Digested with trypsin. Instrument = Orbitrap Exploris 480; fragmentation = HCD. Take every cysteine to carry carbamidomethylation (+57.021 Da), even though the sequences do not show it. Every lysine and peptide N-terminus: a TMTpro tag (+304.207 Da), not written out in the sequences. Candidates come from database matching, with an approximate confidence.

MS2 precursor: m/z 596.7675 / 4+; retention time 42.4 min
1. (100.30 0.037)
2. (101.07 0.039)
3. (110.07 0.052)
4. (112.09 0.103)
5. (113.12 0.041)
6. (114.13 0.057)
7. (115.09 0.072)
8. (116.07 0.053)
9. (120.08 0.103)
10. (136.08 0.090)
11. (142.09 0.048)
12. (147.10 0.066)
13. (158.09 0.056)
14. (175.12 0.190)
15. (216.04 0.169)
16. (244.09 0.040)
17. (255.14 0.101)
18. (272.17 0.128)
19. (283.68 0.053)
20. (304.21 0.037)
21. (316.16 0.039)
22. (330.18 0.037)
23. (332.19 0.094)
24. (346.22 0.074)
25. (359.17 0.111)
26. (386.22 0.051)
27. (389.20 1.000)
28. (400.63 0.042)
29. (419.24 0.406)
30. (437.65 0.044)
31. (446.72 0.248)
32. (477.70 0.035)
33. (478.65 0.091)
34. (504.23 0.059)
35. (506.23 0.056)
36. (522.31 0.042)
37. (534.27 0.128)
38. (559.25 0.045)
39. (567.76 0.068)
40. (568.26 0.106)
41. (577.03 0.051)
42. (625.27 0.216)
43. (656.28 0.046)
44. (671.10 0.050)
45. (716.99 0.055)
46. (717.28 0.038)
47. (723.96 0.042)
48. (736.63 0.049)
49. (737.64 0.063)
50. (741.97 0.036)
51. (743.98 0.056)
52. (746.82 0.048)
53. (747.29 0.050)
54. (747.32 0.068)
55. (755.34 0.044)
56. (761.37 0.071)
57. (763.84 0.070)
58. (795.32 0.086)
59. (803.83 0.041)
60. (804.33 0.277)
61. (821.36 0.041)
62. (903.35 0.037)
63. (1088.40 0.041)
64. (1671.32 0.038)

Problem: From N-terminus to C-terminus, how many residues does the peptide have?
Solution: Residue count: 16.

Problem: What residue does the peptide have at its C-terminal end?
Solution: That is arginine (R).

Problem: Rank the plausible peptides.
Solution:
1) SRDDLY[+79.9663]DQDDSRDFPR | 0.99

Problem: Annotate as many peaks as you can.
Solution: 101.07 [immonium Q]; 112.09 [immonium R-17]; 120.08 [immonium F]; 136.08 [immonium Y]; 158.09 [y1-17]; 175.12 [y1]; 216.04 [immonium Y(ph)]; 244.09 [DQ internal]; 255.14 [y2-17]; 272.17 [y2]; 332.19 [b3^2]; 359.17 [DSR internal]; 389.20 [y6^2]; 419.24 [y3]; 446.72 [y7^2]; 504.23 [y8^2]; 506.23 [SRDF internal]; 534.27 [y4]; 567.76 [b6^2]; 568.26 [y9^2]; 625.27 [b7^2]; 746.82 [b9^2]; 747.29 [y11^2]; 747.32 [b9^2 13C]; 761.37 [b4-17]; 795.32 [b10-18^2]; 803.83 [y12^2]; 804.33 [b10^2]